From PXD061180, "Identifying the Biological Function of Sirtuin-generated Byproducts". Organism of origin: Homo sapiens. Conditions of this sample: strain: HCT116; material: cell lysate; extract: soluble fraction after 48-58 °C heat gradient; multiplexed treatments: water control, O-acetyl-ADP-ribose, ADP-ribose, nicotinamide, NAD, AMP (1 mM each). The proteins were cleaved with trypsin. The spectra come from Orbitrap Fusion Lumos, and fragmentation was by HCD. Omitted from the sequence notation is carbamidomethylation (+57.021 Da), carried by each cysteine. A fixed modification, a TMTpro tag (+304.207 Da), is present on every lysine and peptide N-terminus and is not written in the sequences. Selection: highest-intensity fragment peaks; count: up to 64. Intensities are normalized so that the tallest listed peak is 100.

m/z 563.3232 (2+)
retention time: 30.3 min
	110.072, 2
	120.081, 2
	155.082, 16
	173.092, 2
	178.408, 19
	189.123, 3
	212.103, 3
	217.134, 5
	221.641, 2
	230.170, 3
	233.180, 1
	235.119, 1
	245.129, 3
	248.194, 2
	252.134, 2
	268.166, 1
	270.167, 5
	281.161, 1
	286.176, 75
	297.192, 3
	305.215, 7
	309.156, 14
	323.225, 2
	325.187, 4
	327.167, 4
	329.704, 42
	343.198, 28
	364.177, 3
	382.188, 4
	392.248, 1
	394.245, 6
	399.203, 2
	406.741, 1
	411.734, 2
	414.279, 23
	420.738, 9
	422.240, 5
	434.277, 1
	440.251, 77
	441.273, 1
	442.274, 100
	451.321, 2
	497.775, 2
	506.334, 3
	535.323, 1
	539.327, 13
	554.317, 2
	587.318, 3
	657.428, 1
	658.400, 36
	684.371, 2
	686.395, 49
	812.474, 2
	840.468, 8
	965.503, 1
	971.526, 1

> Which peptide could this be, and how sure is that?
HPFPGPGL (0.99)

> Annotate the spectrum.
110.07: imm(H)
120.08: imm(F)
155.08: int(PG)
189.12: y(2)
212.10: int(GPG)
217.13: int(PF-CO)
245.13: int(PF)
252.13: int(PGP)
268.17: y(3)-H2O
286.18: y(3)
305.22: cleaved tag
309.16: int(PGPG)
325.19: y(4)-H2O
343.20: y(4)
399.20: int(PFPG)
411.73: b(5)-H2O++
414.28: a(1)
420.74: b(5)++
440.25: y(5)
442.27: b(1)
497.78: b(7)++
539.33: b(2)
554.32: precursor-H2O++
587.32: y(6)
658.40: a(3)
684.37: y(7)
686.40: b(3)
812.47: a(5)
840.47: b(5)

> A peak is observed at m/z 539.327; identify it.
Identity of m/z 539.327: b(2) - the first 2 residues (HP), charge 1+.